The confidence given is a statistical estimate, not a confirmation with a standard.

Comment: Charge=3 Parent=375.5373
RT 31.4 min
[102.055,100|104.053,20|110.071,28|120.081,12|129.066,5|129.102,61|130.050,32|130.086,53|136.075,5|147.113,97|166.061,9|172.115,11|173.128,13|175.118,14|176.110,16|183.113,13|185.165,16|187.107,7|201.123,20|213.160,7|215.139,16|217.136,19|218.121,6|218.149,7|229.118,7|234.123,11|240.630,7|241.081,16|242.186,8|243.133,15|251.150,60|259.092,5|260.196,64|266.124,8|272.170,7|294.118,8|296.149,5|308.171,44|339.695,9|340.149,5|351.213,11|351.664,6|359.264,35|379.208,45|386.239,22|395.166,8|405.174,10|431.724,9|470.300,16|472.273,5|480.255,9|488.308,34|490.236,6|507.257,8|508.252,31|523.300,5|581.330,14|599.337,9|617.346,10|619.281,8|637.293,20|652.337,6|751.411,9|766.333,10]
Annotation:
147.113,y1+ +K
260.196,y2+ +L
359.264,y3+ +V
488.308,y4+ +E
617.346,y5+ +E
251.150,b2+ +LH
308.171,b3+ +G
379.208,b4+ +A
508.252,b5+ +E
637.293,b6+ +E
766.333,b7+ +E
129.102,y1-H2O+
130.086,y1-NH3+
242.186,y2-H2O+
470.300,y4-H2O+
599.337,y5-H2O+
490.236,b5-H2O+
619.281,b6-H2O+
351.213,a4+
480.255,a5+
129.066,internal GA
185.165,internal VL-CO
201.123,internal EV-CO
213.160,internal VL
229.118,internal EV
241.081,internal EE-H2O
259.092,internal EE
266.124,internal HGA
395.166,internal HGAE
102.055,imm(E)
110.071,imm(H)
Sequence: LHGAEEEVLK, very strong, 99%
Molecular formula: C49H81N13O17; Calculated monoisotopic mass: 1123.5873 Da; Precursor mass error: +2.4 ppm; Intensity explained: 70%; Order taken from the database: L1-H2
Probably co-isolated: MLEVEHPAAK (3+), giving y2+ 218.149, y4+ 386.239, y5+ 523.300, y6+ 652.337, y7+ 751.411

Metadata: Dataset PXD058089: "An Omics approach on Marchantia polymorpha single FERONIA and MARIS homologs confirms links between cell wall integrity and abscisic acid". Species of origin: Marchantia polymorpha. The sample: run type: fraction series; material: thallus with rhizoids; pooled conditions: Tak-1, Tak-2, Mpfer-1, Mpmri-1; extract: strong cation exchange fractionation; fraction: SCX fraction 8. Proteins were proteolysed with trypsin. Which instrument and fragmentation? Q Exactive Plus and HCD.